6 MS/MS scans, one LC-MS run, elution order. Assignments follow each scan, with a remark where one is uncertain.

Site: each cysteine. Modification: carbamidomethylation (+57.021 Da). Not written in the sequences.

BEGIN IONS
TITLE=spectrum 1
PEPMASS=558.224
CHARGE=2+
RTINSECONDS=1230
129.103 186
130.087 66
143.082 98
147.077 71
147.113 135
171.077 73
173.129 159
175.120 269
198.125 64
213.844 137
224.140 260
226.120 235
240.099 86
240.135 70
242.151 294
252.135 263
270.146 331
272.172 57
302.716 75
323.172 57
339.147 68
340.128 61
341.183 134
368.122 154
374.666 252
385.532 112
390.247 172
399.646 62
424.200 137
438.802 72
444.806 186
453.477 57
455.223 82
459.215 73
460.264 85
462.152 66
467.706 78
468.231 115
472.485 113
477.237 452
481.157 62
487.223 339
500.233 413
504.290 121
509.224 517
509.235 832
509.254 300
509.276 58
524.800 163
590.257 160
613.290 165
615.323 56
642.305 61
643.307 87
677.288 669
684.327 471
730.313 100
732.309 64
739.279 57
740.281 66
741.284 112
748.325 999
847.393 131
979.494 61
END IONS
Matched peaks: {"175.120": "y1", "459.215": "y3", "590.257": "y4", "677.288": "y5", "339.147": "y5^2", "748.325": "y6", "374.666": "y6^2", "847.393": "y7", "424.200": "y7^2", "368.122": "b3", "613.290": "y5-64", "684.327": "y6-64", "730.313": "y6-18", "171.077": "b2-98", "270.146": "b3-98", "341.183": "b4-98", "340.128": "a3", "509.235": "precursor-98^2"}
Call: ST[+79.9663]VASMM[+15.9949]HR (low); S[+79.9663]TVASMM[+15.9949]HR (low)
The fragments leave the site open.

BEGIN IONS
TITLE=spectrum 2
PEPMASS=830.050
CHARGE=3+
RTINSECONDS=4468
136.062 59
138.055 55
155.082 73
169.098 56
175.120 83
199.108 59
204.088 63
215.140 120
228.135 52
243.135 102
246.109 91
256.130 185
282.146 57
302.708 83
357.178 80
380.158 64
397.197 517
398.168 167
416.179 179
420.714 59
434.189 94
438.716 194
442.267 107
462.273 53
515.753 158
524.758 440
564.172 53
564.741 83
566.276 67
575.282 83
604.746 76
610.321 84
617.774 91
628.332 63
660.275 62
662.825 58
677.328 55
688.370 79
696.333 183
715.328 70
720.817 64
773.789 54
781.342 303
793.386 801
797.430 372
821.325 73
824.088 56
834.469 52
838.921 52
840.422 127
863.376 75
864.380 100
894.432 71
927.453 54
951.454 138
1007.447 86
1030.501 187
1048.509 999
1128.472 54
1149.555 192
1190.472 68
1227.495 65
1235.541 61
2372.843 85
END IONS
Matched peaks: {"175.120": "y1", "696.333": "y6", "793.386": "y7", "397.197": "y7^2", "894.432": "y8", "951.454": "y9", "1048.509": "y10", "524.758": "y10^2", "1149.555": "y11", "575.282": "y11^2", "246.109": "b3", "434.189": "b5", "438.716": "y8-18^2", "1030.501": "y10-18", "515.753": "y10-18^2", "566.276": "y11-18^2", "416.179": "b5-18", "715.328": "b8-98", "155.082": "PG internal", "199.108": "TP internal", "215.140": "IT internal", "256.130": "TPG internal", "282.146": "PPS internal", "357.178": "TPGT internal"}
Call: SGTSTPTT[+79.9663]PGSTAITPGTPPSYSSR (low); SGTSTPTTPGS[+79.9663]TAITPGTPPSYSSR (very low); SGTSTPTTPGST[+79.9663]AITPGTPPSYSSR (very low); SGTSTPT[+79.9663]TPGSTAITPGTPPSYSSR (very low)
The fragments leave the site open.

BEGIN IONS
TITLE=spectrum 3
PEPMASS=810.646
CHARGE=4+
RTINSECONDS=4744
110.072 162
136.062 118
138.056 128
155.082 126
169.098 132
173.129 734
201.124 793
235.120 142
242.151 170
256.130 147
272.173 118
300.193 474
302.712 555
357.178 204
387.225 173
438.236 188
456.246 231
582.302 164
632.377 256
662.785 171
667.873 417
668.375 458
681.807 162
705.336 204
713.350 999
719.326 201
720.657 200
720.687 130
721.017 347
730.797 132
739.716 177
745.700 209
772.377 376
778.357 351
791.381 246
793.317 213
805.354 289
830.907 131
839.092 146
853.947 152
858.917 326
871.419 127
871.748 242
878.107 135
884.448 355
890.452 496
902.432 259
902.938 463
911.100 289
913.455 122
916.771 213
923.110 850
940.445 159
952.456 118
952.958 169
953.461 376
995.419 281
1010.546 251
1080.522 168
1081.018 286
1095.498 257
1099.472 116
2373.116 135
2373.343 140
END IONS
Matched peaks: {"1010.546": "y9", "667.873": "y12^2", "858.917": "y16^2", "902.432": "y17^2", "952.958": "y18^2", "720.687": "y21^3", "871.419": "y27^3", "201.124": "b2", "300.193": "b3", "387.225": "b4", "456.246": "b5-18", "173.129": "a2", "1080.522": "precursor^3", "256.130": "PGT internal", "357.178": "PGTT internal", "668.375": "y12^2+i", "871.748": "y27^3+i", "902.938": "y17^2+i", "953.461": "y18^2+i"}
Call: TVVSSPGPGSGPGPGTTSGASS[+79.9663]PARPATPLVPCR (low); TVVSSPGPGSGPGPGTTSGAS[+79.9663]SPARPATPLVPCR (very low)
The fragments leave the site open.
Protein: SH3-containing GRB2-like protein 3-interacting protein 1 (SGIP1, Q9BQI5); Location: 421-454

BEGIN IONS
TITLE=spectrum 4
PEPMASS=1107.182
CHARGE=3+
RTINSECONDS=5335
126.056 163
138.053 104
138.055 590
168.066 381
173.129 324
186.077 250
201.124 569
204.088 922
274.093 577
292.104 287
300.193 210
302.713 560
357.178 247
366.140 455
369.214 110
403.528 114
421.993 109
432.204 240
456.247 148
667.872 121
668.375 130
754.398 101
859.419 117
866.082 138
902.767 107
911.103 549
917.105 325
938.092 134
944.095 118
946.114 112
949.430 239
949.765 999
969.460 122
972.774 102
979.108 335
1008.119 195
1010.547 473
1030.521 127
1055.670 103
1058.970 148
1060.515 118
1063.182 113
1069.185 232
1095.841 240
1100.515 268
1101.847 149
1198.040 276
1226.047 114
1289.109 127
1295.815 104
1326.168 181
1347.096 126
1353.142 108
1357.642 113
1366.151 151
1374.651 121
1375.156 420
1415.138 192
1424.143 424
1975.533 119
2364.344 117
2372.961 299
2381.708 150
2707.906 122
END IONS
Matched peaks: {"432.204": "y3", "1010.547": "y9", "667.872": "y12^2", "1226.047": "y24^2", "201.124": "b2", "300.193": "b3", "1374.651": "y29-98^2", "1415.138": "y29-17^2", "369.214": "b4-18", "456.247": "b5-18", "173.129": "a2", "668.375": "y12^2+i"}
Call: TVVSSPGPGSGPGPGTTSGAS[+79.9663]S[+79.9663]PARPATPLVPCR (very low); TVVSSPGPGSGPGPGTTS[+79.9663]GASS[+79.9663]PARPATPLVPCR (very low); TVVSSPGPGSGPGPGTT[+79.9663]SGASS[+79.9663]PARPATPLVPCR (very low); TVVSSPGPGSGPGPGT[+79.9663]TSGASS[+79.9663]PARPATPLVPCR (very low)
The fragments leave the site open.

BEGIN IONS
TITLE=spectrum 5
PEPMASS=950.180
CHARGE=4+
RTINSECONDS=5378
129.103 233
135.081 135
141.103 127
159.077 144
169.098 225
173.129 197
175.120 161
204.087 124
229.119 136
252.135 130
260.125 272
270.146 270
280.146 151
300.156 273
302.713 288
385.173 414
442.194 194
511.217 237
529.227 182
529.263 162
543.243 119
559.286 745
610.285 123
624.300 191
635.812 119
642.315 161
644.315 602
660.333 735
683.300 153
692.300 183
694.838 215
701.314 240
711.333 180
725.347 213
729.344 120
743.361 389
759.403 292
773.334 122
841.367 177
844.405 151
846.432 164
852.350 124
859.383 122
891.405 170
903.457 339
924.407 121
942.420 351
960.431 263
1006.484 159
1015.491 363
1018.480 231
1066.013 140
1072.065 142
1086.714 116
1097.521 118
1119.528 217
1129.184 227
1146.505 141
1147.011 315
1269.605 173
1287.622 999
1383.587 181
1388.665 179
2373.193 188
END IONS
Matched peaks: {"175.120": "y1", "559.286": "y5", "280.146": "y5^2", "660.333": "y6", "759.403": "y7", "846.432": "y8", "903.457": "y9", "1018.480": "y10", "1119.528": "y11", "1287.622": "y13", "644.315": "y13^2", "1388.665": "y14", "694.838": "y14^2", "1015.491": "y21^2", "1066.013": "y22^2", "159.077": "b2", "260.125": "b3", "529.263": "b6", "701.314": "b8", "859.383": "b10", "960.431": "b11", "1269.605": "y13-18", "1006.484": "y21-18^2", "683.300": "b8-18", "841.367": "b10-18", "942.420": "b11-18", "141.103": "PA-28 internal", "169.098": "PA internal", "252.135": "ATP-18 internal", "270.146": "ATP internal", "385.173": "PATD internal", "442.194": "PATDG internal", "529.227": "PATDGS internal"}
Call: SATPATDGSATPAT[+79.9663]DGSVTPATDGSITPATDGSVTPATDR (low); SATPATDGSATPATDGS[+79.9663]VTPATDGSITPATDGSVTPATDR (very low); SATPATDGSATPATDGSVT[+79.9663]PATDGSITPATDGSVTPATDR (very low)
The fragments leave the site open.
Protein: CaM kinase-like vesicle-associated protein (CAMKV, Q8NCB2); Location: 385-424

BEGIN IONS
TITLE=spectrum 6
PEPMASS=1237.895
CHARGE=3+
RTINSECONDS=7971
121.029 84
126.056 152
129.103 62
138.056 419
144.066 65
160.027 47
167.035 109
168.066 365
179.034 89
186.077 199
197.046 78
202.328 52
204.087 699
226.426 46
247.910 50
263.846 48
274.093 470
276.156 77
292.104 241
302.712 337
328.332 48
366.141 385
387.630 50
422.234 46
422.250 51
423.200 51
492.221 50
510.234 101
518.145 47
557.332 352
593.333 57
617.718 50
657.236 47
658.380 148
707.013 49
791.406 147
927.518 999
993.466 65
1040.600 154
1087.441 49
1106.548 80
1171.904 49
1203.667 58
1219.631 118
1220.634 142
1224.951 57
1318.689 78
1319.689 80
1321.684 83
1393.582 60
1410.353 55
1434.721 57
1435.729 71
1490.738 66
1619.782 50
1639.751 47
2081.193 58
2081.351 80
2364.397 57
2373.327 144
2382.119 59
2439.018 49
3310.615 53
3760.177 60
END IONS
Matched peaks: {"276.156": "y2", "557.332": "y5", "658.380": "y6", "927.518": "y9", "1040.600": "y10", "1203.667": "y11", "1318.689": "y12", "1490.738": "y14", "1619.782": "y15", "423.200": "b4", "510.234": "b5", "791.406": "b8", "993.466": "b10", "1106.548": "b11", "1219.631": "b12", "1434.721": "b14", "129.103": "y1-18", "593.333": "y11-18^2", "292.104": "b3-18", "492.221": "b5-18", "1220.634": "b12+i", "1319.689": "y12+i", "1435.729": "b14+i"}
Call: GHDLSPLASDILTNTS[+79.9663]GSMDEGDDYLPATTPALEK (very low); GHDLSPLASDILTNTSGS[+79.9663]MDEGDDYLPATTPALEK (very low); GHDLSPLASDILTNT[+79.9663]SGSMDEGDDYLPATTPALEK (very low)
The fragments leave the site open.
Protein: Microtubule-associated protein 2 (MAP2, P11137); Location: 721-755

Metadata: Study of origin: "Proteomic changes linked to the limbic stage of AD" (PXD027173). The sample analysed here came from Homo sapiens. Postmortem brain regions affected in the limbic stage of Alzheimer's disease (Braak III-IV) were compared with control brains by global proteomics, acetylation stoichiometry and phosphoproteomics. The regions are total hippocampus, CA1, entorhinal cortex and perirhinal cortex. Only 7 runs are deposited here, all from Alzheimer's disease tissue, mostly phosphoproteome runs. Proteolytic enzyme: trypsin. Spectra were acquired by HCD fragmentation; the instrument was Q Exactive HF.